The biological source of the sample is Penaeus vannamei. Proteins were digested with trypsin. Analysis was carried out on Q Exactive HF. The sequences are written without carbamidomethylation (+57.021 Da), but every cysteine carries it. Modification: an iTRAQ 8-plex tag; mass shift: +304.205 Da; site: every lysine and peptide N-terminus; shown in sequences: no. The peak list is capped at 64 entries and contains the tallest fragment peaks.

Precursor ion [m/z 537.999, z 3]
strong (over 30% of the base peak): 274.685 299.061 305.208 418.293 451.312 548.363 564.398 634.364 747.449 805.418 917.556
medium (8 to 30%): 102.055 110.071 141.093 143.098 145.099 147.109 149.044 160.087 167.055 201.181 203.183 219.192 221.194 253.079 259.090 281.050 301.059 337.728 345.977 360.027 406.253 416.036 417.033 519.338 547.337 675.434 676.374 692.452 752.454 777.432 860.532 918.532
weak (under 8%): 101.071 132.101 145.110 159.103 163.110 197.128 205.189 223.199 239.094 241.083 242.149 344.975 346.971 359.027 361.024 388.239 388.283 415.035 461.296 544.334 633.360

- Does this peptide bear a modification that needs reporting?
  None.

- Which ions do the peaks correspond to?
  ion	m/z
y1	451.312
y2	548.363
y2++	274.685
y4	752.454
b1	406.253
b2	519.338
b3	634.364
b4	747.449
b5	860.532
b6	917.556
tag ion	305.208

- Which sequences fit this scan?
  TIDILGFPK (99%)

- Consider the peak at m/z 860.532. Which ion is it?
  The ion at m/z 860.532 is b5, corresponding to the first 5 residues (TIDIL), charge 1+.